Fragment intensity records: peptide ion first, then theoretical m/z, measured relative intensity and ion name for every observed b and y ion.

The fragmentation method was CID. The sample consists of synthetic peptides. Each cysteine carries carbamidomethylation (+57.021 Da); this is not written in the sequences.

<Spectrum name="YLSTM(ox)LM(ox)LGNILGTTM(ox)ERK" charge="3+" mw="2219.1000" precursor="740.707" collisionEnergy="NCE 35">
<MZ>277.155 290.150 303.214 340.673 364.187 391.197 419.708 432.257 465.234 476.250 532.792 579.292 612.270 618.324 674.866 680.340 748.384 781.387 804.926 838.409 878.444 928.968 951.493 972.484 985.473 1029.026 1037.505 1042.495 1064.577 1156.538 1178.620 1235.641 1269.622 1348.725 1382.706 1439.727 1495.761 1641.823</MZ>
<intensity>5 1 1 1 2 1 1 1 1 1 1 2 3 7 7 4 4 1 17 4 14 18 2 100 2 2 2 1 1 1 1 1 1 1 1 1 1 1</intensity>
<ion>"b2" "y4++" "y2" "y5++" "b3" "y6++" "y7++" "y3" "b4" "y8++" "y9++" "y4" "b5" "y11++" "y12++" "y5" "y13++" "y6" "y14++" "y7" "y15++" "y16++" "y8" "y17++" "b8" "y18++" "b18++" "b9" "y9" "b10" "y10" "y11" "b11" "y12" "b12" "b13" "y13" "b15"</ion>
</Spectrum>

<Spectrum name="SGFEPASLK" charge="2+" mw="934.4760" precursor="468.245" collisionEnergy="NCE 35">
<MZ>145.061 147.113 260.197 292.129 322.684 347.229 396.219 418.266 421.172 424.729 515.319 518.225 589.262 644.361 676.294 789.378 791.430 848.451</MZ>
<intensity>4 1 3 25 1 5 96 2 44 3 100 1 4 72 3 6 27 3</intensity>
<ion>"b2" "y1" "y2" "b3" "y6++" "y3" "y7++" "y4" "b4" "y8++" "y5" "b5" "b6" "y6" "b7" "b8" "y7" "y8"</ion>
</Spectrum>

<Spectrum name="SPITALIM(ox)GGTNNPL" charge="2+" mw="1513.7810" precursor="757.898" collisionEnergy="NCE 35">
<MZ>229.155 298.176 343.198 399.224 457.241 470.261 558.288 583.345 615.310 672.331 696.429 819.367 843.464 900.486 932.451 957.507 1045.535 1058.555 1116.572 1172.598 1217.620 1286.641 1383.694</MZ>
<intensity>36 18 14 12 7 24 9 64 12 47 99 100 49 9 60 11 44 11 22 17 49 91 1</intensity>
<ion>"y2" "b3" "y3" "b4" "y4" "b5" "y5" "b6" "y6" "y7" "b7" "y8" "b8" "b9" "y9" "b10" "y10" "b11" "y11" "b12" "y12" "b13" "b14"</ion>
</Spectrum>

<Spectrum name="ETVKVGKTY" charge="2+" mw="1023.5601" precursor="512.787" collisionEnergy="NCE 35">
<MZ>182.081 231.098 279.168 283.129 284.160 307.679 330.166 348.208 371.727 411.224 422.250 448.266 458.261 468.245 557.329 567.314 614.351 695.409 742.446 794.477 843.493 895.525</MZ>
<intensity>21 4 1 41 6 2 3 8 2 5 100 16 5 39 15 29 6 27 48 20 11 2</intensity>
<ion>"y1" "b2" "b5++" "y2" "y5++" "b6++" "b3" "y6++" "b7++" "y3" "b8++" "y8++" "b4" "y4" "b5" "y5" "b6" "y6" "b7" "y7" "b8" "y8"</ion>
</Spectrum>

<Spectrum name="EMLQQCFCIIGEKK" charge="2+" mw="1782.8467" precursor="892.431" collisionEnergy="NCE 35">
<MZ>261.090 275.208 374.174 404.250 424.239 461.272 502.233 574.356 630.292 641.818 687.440 705.847 762.389 790.322 819.378 827.909 847.471 937.391 994.539 1097.421 1154.570 1210.505 1282.628 1323.589 1380.611 1410.687 1509.653 1523.771 1637.748 1654.811</MZ>
<intensity>3 12 7 2 1 52 13 33 8 18 18 15 100 9 14 22 64 11 31 5 70 12 59 26 6 17 15 2 8 3</intensity>
<ion>"b2" "y2" "b3" "y3" "y7++" "y4" "b4" "y5" "b5" "y10++" "y6" "y11++" "y12++" "b6" "b13++" "y13++" "y7" "b7" "y8" "b8" "y9" "b9" "y10" "b10" "b11" "y11" "b12" "y12" "b13" "y13"</ion>
</Spectrum>

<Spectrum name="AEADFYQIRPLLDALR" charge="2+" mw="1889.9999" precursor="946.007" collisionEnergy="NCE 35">
<MZ>288.203 359.240 387.151 474.267 477.298 534.219 587.351 596.293 679.401 697.283 700.435 709.377 752.935 766.891 797.488 802.409 810.449 825.341 845.967 858.951 910.489 938.425 953.589 1066.673 1094.526 1191.579 1194.732 1304.663 1357.795 1417.747 1504.863 1532.774 1603.812 1716.896</MZ>
<intensity>1 19 2 2 1 1 2 1 3 2 2 1 100 3 24 1 11 5 37 4 5 2 1 2 8 1 2 1 1 3 1 57 3 8</intensity>
<ion>"y2" "y3" "b4" "y4" "y8++" "b5" "y5" "b10++" "y11++" "b6" "y6" "b12++" "y12++" "b13++" "y7" "b14++" "y13++" "b7" "y14++" "b15++" "y15++" "b8" "y8" "y9" "b9" "b10" "y10" "b11" "y11" "b12" "y12" "b13" "b14" "b15"</ion>
</Spectrum>

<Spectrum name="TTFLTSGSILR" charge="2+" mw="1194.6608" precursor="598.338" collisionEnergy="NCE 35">
<MZ>175.119 203.103 273.174 288.203 350.171 367.214 401.287 463.255 488.319 497.290 545.341 564.303 632.373 651.335 708.356 733.420 795.388 846.504 908.472 993.573 1021.556 1094.620</MZ>
<intensity>4 9 1 11 20 1 10 25 47 46 61 16 71 11 3 100 3 37 3 43 5 1</intensity>
<ion>"y1" "b2" "y5++" "y2" "b3" "y7++" "y3" "b4" "y4" "y9++" "y5" "b5" "y6" "b6" "b7" "y7" "b8" "y8" "b9" "y9" "b10" "y10"</ion>
</Spectrum>

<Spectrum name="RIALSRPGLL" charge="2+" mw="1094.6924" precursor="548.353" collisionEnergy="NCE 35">
<MZ>245.186 270.192 271.176 278.184 302.207 341.230 349.227 378.242 397.753 399.260 426.264 454.314 470.303 482.806 541.346 555.361 642.393 697.447 755.477 794.500 826.515 851.521 939.599 964.605</MZ>
<intensity>7 12 2 1 4 5 16 2 4 23 12 10 5 100 6 2 8 7 6 1 24 3 14 11</intensity>
<ion>"y2" "b2" "b5++" "y5++" "y3" "b3" "b6++" "y7++" "b7++" "y4" "b8++" "b4" "y9++" "b9++" "b5" "y5" "y6" "b6" "y7" "b7" "y8" "b8" "y9" "b9"</ion>
</Spectrum>

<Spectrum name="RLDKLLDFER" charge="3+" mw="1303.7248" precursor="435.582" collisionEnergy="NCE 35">
<MZ>152.584 175.119 193.113 226.119 257.161 270.192 313.703 340.174 370.245 385.219 396.716 427.758 451.230 460.764 501.293 513.314 518.277 566.257 574.819 626.398 679.341 739.482 792.425 854.509 920.520 1035.547 1130.620 1148.631</MZ>
<intensity>1 7 1 2 1 3 30 6 17 18 5 22 47 4 2 40 1 100 3 15 50 1 4 1 1 1 1 1</intensity>
<ion>"y2++" "y1" "b3++" "y3++" "b4++" "b2" "b5++" "y5++" "b6++" "b3" "y6++" "b7++" "y3" "y7++" "b8++" "b4" "y8++" "y4" "y9++" "b5" "y5" "b6" "y6" "b7" "y7" "y8" "b9" "y9"</ion>
</Spectrum>

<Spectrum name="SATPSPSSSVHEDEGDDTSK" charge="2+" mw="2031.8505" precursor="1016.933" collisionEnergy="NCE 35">
<MZ>335.193 444.209 450.219 541.262 565.246 566.723 616.257 622.268 628.294 703.289 715.326 746.805 751.310 792.326 795.332 802.358 838.848 849.840 866.337 887.374 900.364 901.426 937.898 943.880 973.417 995.380 1038.485 1132.439 1167.528 1231.507 1282.555 1318.539 1405.571 1411.597 1468.619 1492.603 1583.646 1589.656 1676.688 1698.672 1773.741 1799.720 1886.752</MZ>
<intensity>5 1 5 1 1 1 1 7 1 1 1 1 15 1 25 1 5 1 10 100 1 2 33 3 1 14 6 22 7 5 12 6 6 7 1 2 9 20 5 15 9 2 1</intensity>
<ion>"y3" "b5" "y4" "b6" "y5" "y10++" "y11++" "y6" "b7" "y13++" "b8" "y14++" "y7" "b16++" "y15++" "b9" "y16++" "b17++" "y8" "y17++" "b18++" "b10" "y18++" "b19++" "y19++" "y9" "b11" "y10" "b12" "y11" "b13" "y12" "y13" "b14" "b15" "y14" "b16" "y15" "y16" "b17" "y17" "b18" "b19"</ion>
</Spectrum>